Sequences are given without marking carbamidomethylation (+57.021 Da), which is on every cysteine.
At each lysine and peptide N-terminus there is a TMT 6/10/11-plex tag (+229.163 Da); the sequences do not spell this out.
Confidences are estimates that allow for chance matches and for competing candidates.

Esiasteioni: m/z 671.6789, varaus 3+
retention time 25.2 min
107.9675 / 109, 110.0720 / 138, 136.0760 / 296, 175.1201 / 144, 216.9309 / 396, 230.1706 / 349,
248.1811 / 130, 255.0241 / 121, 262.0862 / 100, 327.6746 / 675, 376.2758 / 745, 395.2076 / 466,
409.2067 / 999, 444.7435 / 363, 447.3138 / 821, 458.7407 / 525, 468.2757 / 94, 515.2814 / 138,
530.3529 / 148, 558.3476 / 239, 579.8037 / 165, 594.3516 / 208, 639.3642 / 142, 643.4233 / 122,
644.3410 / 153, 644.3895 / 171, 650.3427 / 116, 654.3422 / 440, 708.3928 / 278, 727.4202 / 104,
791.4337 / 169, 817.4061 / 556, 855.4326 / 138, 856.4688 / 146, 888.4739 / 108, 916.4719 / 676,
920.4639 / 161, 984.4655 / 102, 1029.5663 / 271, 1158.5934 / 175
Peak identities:
- 110.07: immonium H
- 136.08: immonium Y
- 230.17: cleaved tag
- 262.09: int(M(+15.99)N)
- 327.67: b4++
- 376.28: y1+
- 409.21: b5++
- 447.31: y2+
- 458.74: b6++
- 468.28: b2+
- 515.28: b7++
- 530.35: y3-CH4SO+
- 579.80: b8++
- 594.35: y3+
- 644.39: y4-CH4SO+
- 650.34: parent-CH4SO+++
- 654.34: b4+
- 708.39: y4+
- 791.43: y5-CH4SO+
- 817.41: b5+
- 855.43: y5+
- 888.47: a6+
- 916.47: b6+
- 984.47: y6+
- 1029.57: b7+
- 1158.59: b8+
Plausible peptides:
* THADYVLEM(+15.99)NM(+15.99)AK: 0.99
Mods: oxidation on M9 and oxidation on M11
Formula: C81[13C]8H143N19[15N]2O27S2
Calculated mass: 2012.0113 Da
Error: +1.8 ppm
Matched intensity: 75%
Bonds covered: 10 of 12
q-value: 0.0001
Precursor neutral mass: 2012.015 Da
Order taken from the database: T1-H2, A3-D4

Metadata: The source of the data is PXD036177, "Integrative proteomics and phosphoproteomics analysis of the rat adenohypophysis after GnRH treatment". Taxon: Rattus norvegicus. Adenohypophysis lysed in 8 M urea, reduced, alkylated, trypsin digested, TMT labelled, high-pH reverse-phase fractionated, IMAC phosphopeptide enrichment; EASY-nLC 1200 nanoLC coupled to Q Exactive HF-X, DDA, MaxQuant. For digestion, trypsin was used. The technique used to fragment the peptides was HCD.